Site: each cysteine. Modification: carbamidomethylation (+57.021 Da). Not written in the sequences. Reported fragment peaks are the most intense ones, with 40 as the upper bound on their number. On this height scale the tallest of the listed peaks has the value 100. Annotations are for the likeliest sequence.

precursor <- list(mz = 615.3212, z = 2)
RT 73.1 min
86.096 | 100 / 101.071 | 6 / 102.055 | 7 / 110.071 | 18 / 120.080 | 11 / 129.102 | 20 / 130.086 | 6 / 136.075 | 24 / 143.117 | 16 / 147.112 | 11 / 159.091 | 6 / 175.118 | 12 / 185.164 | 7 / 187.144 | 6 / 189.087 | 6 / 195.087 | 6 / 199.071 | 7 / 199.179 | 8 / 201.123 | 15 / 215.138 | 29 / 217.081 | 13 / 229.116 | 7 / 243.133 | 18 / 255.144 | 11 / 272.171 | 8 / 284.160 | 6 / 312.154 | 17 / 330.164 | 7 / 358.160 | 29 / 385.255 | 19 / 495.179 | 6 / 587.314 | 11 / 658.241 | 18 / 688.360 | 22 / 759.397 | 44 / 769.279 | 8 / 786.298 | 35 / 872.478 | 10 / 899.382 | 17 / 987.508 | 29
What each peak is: 175.118 y(1) +R; 272.171 y(2) +P; 385.255 y(3) +L; 587.314 y(5) +SD; 688.360 y(6) +T; 759.397 y(7) +A; 872.478 y(8) +I; 987.508 y(9) +D; 243.133 b(2) +LE; 358.160 b(3) +D; 255.144 y(2)-NH3; 215.138 a(2); 330.164 a(3); 189.087 internal TS; 201.123 internal DI-CO; 229.116 internal DI; 86.096 L/I immonium; 102.055 E immonium
First choice: LEDIATSDLPR
ID confidence: firm
PTMs: none
Formula: C52H88N14O20
Monoisotopic mass: 1228.6299 Da
Precursor error: -1.7 ppm
Explained intensity: 59%
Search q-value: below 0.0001
Source protein: DNA polymerase subunit gamma-1 (MEDL_34650, A0A8S3SMI3)
Neutral mass: 1228.628 Da

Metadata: The biological source of the sample is Mytilus edulis. Conditions of this sample: material: digestive gland mitochondria; extract: phosphoprotein enrichment; treatment: normoxic control. The digest was prepared with trypsin. Spectra from Q Exactive.